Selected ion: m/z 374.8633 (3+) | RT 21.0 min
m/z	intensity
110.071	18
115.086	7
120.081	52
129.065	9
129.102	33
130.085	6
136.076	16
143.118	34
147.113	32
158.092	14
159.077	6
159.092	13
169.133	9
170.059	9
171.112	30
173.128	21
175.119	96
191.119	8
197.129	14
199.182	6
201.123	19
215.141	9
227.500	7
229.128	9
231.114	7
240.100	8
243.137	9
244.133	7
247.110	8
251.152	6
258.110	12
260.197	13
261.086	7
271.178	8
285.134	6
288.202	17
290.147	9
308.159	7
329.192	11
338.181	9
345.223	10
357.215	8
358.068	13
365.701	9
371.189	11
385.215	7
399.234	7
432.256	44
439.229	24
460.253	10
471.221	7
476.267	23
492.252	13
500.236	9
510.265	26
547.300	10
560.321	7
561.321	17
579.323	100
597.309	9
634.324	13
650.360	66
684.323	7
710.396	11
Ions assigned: 136.076: imm(Y); 158.092: y1-NH3; 175.119: y1; 215.141: a2; 243.137: b2; 338.181: y2; 371.189: b3; 439.229: y3; 492.252: y4-H2O; 500.236: b4; 510.265: y4
Match: LEQEIATYR
Reliability: 99%
Runners-up: n/a
Formula: C49H79N13O17; Calculated monoisotopic mass: 1121.5717 Da; Mass error: -3.2 ppm; Share of listed intensity explained: 22%; Cleavages seen: 7 of 8; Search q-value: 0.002; Order not shown by the fragments: L1-E2

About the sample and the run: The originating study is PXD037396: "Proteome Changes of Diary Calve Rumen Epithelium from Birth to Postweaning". The sample was prepared from Bos taurus. Recorded for this sample: strain: Holstein; material: rumen epithelium. Proteolysis was carried out with trypsin. The mass spectrometer used was Q Exactive HF, with HCD as the fragmentation method.